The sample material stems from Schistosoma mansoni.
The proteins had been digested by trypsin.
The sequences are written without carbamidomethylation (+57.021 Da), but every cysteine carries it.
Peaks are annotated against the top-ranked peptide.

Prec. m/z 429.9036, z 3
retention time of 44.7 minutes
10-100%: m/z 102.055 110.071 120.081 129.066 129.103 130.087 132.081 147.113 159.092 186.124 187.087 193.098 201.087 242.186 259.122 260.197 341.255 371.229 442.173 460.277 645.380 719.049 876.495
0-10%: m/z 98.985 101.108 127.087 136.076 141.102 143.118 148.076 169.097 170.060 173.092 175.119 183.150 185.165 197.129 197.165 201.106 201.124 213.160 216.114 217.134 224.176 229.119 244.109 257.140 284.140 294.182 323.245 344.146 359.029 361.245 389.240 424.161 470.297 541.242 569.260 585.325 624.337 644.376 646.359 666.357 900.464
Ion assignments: 147.113 y1 +K | 260.197 y2 +L | 389.240 y3 +E | 460.277 y4 +A | 646.359 y5 +W | 242.186 b2 +KL | 341.255 b3 +V | 470.297 b4 +E | 585.325 b5 +D | 129.103 y1-H2O | 130.087 y1-NH3 | 371.229 y3-H2O | 224.176 b2-H2O | 323.245 b3-H2O | 624.337 b6-H2O | 101.108 a1 | 173.092 internal AE-CO | 185.165 internal LV-CO | 201.087 internal AE | 201.124 internal VE-CO | 213.160 internal LV | 216.114 internal GW-CO | 229.119 internal VE | 244.109 internal GW | 344.146 internal VED | 102.055 imm E | 159.092 imm W
Shortlist:
1. KLVEDGWAELK - secure
Formula: C59H94N14O18
Intensity explained: 60%
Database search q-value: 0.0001
Source protein: NADH dehydrogenase [ubiquinone] 1 beta subcomplex subunit 9 (G4VNA0)
Species: Schistosoma mansoni
Precursor neutral mass: 1286.689 Da
Order not fixed by the main ion series: K1-L2